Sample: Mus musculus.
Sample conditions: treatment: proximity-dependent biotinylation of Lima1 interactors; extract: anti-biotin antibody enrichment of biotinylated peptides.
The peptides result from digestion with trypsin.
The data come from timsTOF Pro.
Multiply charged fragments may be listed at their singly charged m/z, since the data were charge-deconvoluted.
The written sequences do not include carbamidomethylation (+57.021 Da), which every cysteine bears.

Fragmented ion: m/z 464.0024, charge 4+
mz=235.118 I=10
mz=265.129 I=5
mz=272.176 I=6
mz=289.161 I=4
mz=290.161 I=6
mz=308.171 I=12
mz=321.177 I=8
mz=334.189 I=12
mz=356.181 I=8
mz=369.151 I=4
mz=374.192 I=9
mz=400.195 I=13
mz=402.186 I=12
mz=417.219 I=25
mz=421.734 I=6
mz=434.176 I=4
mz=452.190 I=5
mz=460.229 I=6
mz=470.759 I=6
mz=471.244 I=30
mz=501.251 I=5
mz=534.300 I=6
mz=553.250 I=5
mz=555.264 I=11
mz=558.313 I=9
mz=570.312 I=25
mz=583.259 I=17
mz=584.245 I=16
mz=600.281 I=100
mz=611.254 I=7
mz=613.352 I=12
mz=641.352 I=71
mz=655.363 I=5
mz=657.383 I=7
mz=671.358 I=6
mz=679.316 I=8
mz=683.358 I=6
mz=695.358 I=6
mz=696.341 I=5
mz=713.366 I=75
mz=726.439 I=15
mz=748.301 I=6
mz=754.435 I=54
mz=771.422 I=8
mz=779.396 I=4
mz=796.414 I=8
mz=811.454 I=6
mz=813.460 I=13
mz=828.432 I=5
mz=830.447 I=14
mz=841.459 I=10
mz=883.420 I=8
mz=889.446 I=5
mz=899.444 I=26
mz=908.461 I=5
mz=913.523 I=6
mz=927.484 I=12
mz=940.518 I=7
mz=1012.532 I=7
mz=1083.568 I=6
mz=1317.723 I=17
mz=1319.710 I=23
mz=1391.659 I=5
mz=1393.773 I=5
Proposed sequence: SLPHVHVALWINS[-18.0106]QGGR (confidence 0.90)
Molecular formula: C84H129N27O21
Monoisotopic mass: 1851.9856 Da
Precursor mass error: -2.8 ppm
Share of listed intensity explained: 56%
From protein: DNA polymerase alpha catalytic subunit (Pola1, P33609)
Residues: 1155-1171
Taxon: Mus musculus
Order taken from the database: S1-V5, N12-S13, G15-R17
Ion assignments:
600.281 → y6
713.366 → y7
641.352 → int(PHVHVA)
471.244 → int(PHVH)
899.444 → y8
417.219 → y4
570.312 → int(PHVHV)
1319.710 → y12
583.259 → y6-NH3
400.195 → y4-NH3
334.189 → int(PHV)
308.171 → int(HVA)
841.459 → b8
374.192 → int(HVH)
1012.532 → y9
1083.568 → y10
695.358 → y7-H2O
671.358 → b6
534.300 → b5
696.341 → y7-NH3
369.151 → int(NS[-18.0106]QG)
289.161 → y3